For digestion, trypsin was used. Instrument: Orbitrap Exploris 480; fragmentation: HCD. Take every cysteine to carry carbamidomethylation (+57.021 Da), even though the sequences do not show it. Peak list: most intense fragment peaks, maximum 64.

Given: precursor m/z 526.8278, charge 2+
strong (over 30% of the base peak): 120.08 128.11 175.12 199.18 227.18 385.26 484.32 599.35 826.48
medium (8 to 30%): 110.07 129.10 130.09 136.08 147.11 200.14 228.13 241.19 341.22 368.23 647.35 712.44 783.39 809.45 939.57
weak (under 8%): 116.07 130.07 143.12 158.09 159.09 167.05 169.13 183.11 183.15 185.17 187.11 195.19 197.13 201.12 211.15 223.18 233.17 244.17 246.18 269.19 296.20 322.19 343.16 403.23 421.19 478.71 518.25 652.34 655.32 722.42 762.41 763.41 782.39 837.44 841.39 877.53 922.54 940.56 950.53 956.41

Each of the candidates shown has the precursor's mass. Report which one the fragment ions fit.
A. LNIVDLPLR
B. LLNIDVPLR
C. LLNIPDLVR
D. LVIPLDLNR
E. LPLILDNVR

Option: B; peptide: LLNIDVPLR. Count the b and y ions that match: 6 for A, 9 for B, 7 for C, 2 for D and 3 for E.

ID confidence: secure
Peak labels: 158.09 -> y1-NH3; 169.13 -> internal-VP-CO; 175.12 -> y1; 183.15 -> internal-PL-CO; 197.13 -> internal-VP; 199.18 -> a2; 200.14 -> internal-LN-CO; 211.15 -> internal-PL; 227.18 -> b2; 228.13 -> internal-LN; 341.22 -> b3; 343.16 -> internal-NID; 368.23 -> y3-NH3; 385.26 -> y3; 484.32 -> y4; 599.35 -> y5; 712.44 -> y6; 809.45 -> y7-NH3; 826.48 -> y7; 922.54 -> y8-NH3; 939.57 -> y8